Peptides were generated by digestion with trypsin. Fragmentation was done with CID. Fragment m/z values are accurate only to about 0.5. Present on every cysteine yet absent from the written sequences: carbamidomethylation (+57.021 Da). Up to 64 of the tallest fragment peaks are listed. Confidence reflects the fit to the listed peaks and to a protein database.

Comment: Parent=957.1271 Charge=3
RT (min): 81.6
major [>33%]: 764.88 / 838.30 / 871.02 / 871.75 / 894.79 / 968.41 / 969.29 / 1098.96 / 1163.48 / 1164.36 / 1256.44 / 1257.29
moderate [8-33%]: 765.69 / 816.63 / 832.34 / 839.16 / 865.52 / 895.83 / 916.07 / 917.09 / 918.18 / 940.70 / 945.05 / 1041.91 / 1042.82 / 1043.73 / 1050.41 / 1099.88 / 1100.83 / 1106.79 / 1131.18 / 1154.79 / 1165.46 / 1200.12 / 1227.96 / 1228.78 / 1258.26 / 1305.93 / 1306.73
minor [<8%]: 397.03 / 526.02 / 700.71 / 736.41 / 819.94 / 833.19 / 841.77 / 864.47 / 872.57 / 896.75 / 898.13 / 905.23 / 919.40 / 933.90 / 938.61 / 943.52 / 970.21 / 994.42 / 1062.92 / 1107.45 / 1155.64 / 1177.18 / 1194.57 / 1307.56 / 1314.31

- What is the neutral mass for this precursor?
  Neutral mass: 2868.359 Da; formula: (m/z − 1.00728) × 3.

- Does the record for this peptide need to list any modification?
  None.

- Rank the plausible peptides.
  EEVGEENFFLFGAQAEEIAGLREER
Chance of being right: 0.99
Could also be: n/a

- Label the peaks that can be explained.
  943.52 (y8); 700.71 (y12++); 736.41 (y13++); 764.88 (y14++); 894.79 (y16++); 968.41 (y17++); 1041.91 (y18++); 1098.96 (y19++); 1163.48 (y20++); 1227.96 (y21++); 1256.44 (y22++); 1194.57 (b10); 1154.79 (y20-H2O++); 838.30 (y15++ or y22+++)

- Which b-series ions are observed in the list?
  b10.